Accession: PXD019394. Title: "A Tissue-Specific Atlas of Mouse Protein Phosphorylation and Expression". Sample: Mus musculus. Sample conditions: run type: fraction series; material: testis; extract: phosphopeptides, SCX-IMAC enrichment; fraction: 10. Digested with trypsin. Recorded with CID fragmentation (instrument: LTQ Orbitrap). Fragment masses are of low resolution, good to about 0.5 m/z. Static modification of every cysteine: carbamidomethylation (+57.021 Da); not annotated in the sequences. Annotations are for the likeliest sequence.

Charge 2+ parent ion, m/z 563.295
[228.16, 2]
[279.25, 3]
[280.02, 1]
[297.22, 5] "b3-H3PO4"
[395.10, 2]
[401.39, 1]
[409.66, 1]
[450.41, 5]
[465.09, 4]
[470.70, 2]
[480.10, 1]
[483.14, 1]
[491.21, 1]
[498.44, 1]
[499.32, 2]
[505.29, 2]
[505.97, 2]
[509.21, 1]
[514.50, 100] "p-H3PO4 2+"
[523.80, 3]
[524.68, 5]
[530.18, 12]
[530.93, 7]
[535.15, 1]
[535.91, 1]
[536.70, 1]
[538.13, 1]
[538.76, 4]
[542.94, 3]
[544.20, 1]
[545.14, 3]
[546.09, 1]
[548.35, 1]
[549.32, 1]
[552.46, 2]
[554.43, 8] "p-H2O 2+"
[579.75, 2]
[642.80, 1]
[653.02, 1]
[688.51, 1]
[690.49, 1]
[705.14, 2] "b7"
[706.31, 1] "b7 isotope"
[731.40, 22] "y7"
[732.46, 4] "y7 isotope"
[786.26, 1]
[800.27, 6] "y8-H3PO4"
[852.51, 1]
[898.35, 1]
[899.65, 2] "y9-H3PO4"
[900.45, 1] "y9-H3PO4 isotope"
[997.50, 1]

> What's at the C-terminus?
It is arginine (R).

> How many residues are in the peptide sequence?
The peptide is 10 residues long.

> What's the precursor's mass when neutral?
The neutral mass is 1124.575 Da, from (m/z − 1.00728) × 2.

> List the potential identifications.
KVS[Phospho]PGGVFVR (0.99)